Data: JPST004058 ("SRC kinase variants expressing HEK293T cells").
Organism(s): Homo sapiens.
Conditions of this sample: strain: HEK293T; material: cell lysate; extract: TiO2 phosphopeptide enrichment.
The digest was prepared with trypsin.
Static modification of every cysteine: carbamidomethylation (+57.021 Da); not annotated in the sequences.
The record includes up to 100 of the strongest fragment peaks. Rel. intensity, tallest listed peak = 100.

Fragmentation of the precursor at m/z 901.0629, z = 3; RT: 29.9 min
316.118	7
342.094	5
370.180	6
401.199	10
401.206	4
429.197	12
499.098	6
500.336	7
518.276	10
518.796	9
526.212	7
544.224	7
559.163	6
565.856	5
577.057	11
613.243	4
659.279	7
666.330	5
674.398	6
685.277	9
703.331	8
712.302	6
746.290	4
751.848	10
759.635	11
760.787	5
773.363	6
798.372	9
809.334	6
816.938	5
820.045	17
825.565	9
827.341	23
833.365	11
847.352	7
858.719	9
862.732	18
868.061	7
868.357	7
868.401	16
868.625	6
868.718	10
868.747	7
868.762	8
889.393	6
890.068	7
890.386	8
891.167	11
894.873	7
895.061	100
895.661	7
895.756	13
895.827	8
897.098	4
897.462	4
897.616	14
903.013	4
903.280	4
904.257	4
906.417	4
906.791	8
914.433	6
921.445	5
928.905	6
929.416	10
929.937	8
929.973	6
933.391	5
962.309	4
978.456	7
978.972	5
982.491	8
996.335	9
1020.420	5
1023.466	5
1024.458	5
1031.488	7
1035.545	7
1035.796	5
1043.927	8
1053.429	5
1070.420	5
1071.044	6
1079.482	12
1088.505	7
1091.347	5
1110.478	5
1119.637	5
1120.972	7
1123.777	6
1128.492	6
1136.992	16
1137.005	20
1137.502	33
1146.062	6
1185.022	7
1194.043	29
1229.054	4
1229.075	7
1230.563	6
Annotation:
666.330 → y5
798.372 → y14++
928.905 → y17++ +SSS
978.456 → y18++ +V
1079.482 → y20++ +DS
1136.992 → y21++ +D
1229.054 → y23++ +AL
316.118 → b3 +EDA
429.197 → b4 +L
544.224 → b5 +D
746.290 → b7 +DS
833.365 → y15-NH3++
1128.492 → y21-NH3++
1185.022 → y22-NH3++
526.212 → b5-H2O
827.341 → b8-H2O
868.401 → prec-H3PO4+++
895.061 → prec-H2O+++
1137.502 → y21++ 13C
What it could be:
* EDALDDSVSSSSVHAS[Phospho]PLASS[Phospho]PVRK - tentative
* EDALDDSVSSSSVHASPLAS[Phospho]S[Phospho]PVRK - speculative
* EDALDDSVSSSS[Phospho]VHASPLASS[Phospho]PVRK - speculative
Observed mass: 2700.167 Da